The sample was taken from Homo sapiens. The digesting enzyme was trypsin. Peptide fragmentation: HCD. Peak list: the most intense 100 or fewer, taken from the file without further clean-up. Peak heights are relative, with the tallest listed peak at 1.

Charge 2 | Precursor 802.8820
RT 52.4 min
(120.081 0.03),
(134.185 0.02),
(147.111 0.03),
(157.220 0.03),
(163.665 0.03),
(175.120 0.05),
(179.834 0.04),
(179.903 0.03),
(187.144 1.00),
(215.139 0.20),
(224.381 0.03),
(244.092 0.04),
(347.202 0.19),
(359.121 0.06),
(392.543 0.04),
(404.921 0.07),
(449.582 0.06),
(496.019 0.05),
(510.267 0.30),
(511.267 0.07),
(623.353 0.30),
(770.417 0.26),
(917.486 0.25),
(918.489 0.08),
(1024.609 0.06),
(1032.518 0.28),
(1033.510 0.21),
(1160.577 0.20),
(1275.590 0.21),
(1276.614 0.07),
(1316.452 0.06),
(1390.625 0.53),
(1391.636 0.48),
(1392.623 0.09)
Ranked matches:
1. TIN(+0.98)DQDFFLYTAR (firm)
Modified residues: deamidation on N3
Elemental formula: C73H105N17O24
Calculated mass: 1603.7518 Da
Precursor error: -1.5 ppm
Explained intensity: 83%
Cleavages seen: 10 of 12
Species: Homo sapiens
Precursor neutral mass: 1603.749 Da
Fragment annotation: 175.12 y1+; 347.20 y3+; 510.27 y4+; 623.35 y5+; 770.42 y6+; 917.49 y7+; 1032.52 y8+; 1160.58 y9+; 1275.59 y10+; 1390.63 y11+; 215.14 b2+; 187.14 a2+; 244.09 internal-DQ; 359.12 internal-N(+0.98)DQ; 120.08 Imm-F; 511.27 y4+ isotope; 918.49 y7+ isotope; 1391.64 y11+ isotope